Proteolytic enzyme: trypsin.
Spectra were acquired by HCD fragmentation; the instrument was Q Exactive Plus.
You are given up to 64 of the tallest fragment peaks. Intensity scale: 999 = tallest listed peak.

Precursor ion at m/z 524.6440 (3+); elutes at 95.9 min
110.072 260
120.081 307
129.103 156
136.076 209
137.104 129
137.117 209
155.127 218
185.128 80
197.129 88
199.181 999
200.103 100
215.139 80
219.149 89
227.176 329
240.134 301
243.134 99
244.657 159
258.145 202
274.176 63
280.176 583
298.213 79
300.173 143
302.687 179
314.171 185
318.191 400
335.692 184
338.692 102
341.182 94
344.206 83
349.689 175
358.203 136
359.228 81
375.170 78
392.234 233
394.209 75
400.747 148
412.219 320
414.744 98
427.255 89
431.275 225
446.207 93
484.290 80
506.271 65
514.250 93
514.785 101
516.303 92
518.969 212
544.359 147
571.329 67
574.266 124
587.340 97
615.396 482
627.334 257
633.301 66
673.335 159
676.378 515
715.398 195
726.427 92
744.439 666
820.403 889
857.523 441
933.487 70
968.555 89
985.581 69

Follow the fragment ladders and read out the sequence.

Given a precursor m/z of 524.6440 and a charge of 3+, the neutral mass equals 1570.910 Da.

y series (read from the C-terminus; start 19.018, water plus a proton):
y1 155.127: +136.109 = K(+8.01)
y2 318.191: +163.064 = Y
y3 431.275: +113.084 = L/I
y4 544.359: +113.084 = L/I
y5 615.396: +71.037 = A
y6 744.439: +129.043 = E
y7 857.523: +113.084 = L/I
y8 985.581: +128.058 = Q
Last y -> MH+ (whole peptide): 586.34 = a gap (residues unknown)

Reading from the N-terminal end, the b series starts at a proton (1.007):
b(n) 274.176: +273.169 = a gap (residues unknown)
b(n) 516.303: +242.127 = a mass that would fit E + L/I, or K + N
b(n) 587.340: +71.037 = A
b(n) 715.398: +128.058 = Q

That gives (273.169 Da)(242.127 Da)AQLEALLYK(+8); these steps do not settle the rest. Leu and Ile weigh the same, so both are written L.

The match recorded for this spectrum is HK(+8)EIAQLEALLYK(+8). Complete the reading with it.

273.169 Da is HK(+8), whose residues add up to 273.168.
242.127 Da is EI, whose residues add up to 242.127.
Total: 1570.905 Da calculated, 1570.910 Da from the precursor.

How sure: firm
Peak identities:
155.127: y1
318.191: y2
431.275: y3
544.359: y4
615.396: y5
744.439: y6
857.523: y7
985.581: y8
274.176: b2
516.303: b4
587.340: b5
715.398: b6
358.203: b6²⁺
414.744: b7²⁺
514.785: b9²⁺
571.329: b10²⁺
137.117: y1-H2O
726.427: y6-H2O
968.555: y8-NH3
484.290: y8-H2O²⁺
349.689: b6-NH3²⁺
506.271: b9-NH3²⁺
518.969: p-NH3³⁺
298.213: int. ALL
314.171: int. EIA
427.255: int. LEAL
110.072: Imm-H
136.076: Imm-Y